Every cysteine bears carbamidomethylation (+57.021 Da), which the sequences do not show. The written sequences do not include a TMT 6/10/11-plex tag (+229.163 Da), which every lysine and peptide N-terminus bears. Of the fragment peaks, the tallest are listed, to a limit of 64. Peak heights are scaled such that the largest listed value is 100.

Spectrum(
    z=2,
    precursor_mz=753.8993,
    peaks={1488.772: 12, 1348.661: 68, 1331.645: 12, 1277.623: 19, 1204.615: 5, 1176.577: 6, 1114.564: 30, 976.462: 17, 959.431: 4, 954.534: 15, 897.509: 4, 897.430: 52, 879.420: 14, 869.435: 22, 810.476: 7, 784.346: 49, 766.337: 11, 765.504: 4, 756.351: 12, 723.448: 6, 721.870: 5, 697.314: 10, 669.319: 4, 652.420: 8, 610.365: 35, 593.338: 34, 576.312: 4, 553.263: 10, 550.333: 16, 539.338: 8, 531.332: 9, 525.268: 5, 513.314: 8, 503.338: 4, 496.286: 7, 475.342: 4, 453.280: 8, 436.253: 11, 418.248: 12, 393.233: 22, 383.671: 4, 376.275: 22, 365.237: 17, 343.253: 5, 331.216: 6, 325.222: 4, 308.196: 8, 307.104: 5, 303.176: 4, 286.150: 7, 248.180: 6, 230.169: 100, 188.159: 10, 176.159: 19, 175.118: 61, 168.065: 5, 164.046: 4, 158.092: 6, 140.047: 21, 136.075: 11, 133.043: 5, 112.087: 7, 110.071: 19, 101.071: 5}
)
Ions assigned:
- 101.07: immonium Q
- 112.09: immonium R-NH3
- 133.04: immonium C(cam)
- 136.08: immonium Y
- 158.09: y1-NH3+
- 175.12: y1+
- 230.17: intact tag
- 286.15: y2-NH3+
- 303.18: y2+
- 308.20: LPP internal
- 365.24: a1+
- 393.23: b1+
- 436.25: PPLQ internal
- 496.29: y4-NH3+
- 513.31: y4+
- 525.27: a2+
- 553.26: b2+
- 593.34: y5-NH3+
- 610.37: y5+
- 669.32: a4+
- 697.31: b4+
- 723.45: y6+
- 756.35: a5+
- 766.34: b5-H2O+
- 784.35: b5+
- 810.48: y7+
- 869.44: a6+
- 879.42: b6-H2O+
- 897.43: b6+
- 897.51: y8+
- 954.53: y9+
- 1114.56: y10+
- 1204.62: b9+
Sequences that fit:
1) YCGSSLPPLQR (confidence 0.99)
PTMs: only the fixed ones | Theoretical neutral mass: 1505.7863 Da | Precursor mass error: -1.5 ppm | Matched intensity: 63% | Bond coverage: 9 of 10 | From protein: Uncharacterized protein (NEMVEDRAFT_v1g163197, A7RVK5) | Organism: Nematostella vectensis | Observed mass: 1505.784 Da

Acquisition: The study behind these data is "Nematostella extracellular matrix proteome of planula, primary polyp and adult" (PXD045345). Organism(s): Nematostella vectensis. Sample conditions: material: decellularized mesoglea (extracellular matrix). Digestion protease: trypsin. What were the spectra measured on? Q Exactive.